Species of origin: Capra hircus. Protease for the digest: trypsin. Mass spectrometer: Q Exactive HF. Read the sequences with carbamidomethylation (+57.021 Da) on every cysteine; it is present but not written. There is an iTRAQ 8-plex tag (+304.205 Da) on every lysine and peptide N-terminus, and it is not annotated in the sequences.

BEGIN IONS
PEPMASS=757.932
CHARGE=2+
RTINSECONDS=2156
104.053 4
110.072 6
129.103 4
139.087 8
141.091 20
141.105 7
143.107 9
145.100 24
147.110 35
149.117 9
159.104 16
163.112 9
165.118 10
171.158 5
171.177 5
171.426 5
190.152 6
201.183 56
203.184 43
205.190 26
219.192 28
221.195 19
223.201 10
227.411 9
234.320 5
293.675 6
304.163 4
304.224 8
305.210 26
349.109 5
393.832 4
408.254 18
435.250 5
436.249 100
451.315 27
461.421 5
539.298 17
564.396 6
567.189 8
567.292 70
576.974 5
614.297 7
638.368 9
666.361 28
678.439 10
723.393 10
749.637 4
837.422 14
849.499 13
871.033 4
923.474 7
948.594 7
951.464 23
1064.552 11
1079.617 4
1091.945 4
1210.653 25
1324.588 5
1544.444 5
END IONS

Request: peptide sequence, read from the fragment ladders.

Neutral precursor mass: 1513.849 Da, from m/z 757.932 at charge 2+.

y ions: C-terminus first, starting mass water plus a proton (19.018):
y1 451.315: +432.297 = K(+304.21)
y2 564.396: +113.081 = L/I
y3 678.439: +114.043 = N
y5 849.499: +171.060 = possibly G + N (order not shown)
y7 1079.617: +230.118 = possibly M + V (order not shown)
How far from the last y ion to MH+? 435.24 = M with the terminal +304.21

The b series is read from the N-terminus and starts from a proton (1.007):
b1 436.249: +435.242 = M with the terminal +304.21
b2 567.292: +131.043 = M
b3 666.361: +99.069 = V
b4 723.393: +57.032 = G
b5 837.422: +114.029 = N
b6 951.464: +114.042 = N
b7 1064.552: +113.088 = L/I
(MH+ - H2O) less the final b ion: 432.29 = K(+304.21)

The assignment is MMVGNNLK, and calculation gives its mass as 1513.857 Da. The ladders do not distinguish L from I.

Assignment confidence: firm, 99%
Annotated peaks: 451.315 (y1) | 564.396 (y2) | 678.439 (y3) | 849.499 (y5) | 948.594 (y6) | 1079.617 (y7) | 436.249 (b1) | 567.292 (b2) | 666.361 (b3) | 723.393 (b4) | 837.422 (b5) | 951.464 (b6) | 1064.552 (b7) | 408.254 (a1) | 539.298 (a2) | 638.368 (a3) | 923.474 (a6) | 104.053 (Imm-M) | 305.210 (intact tag)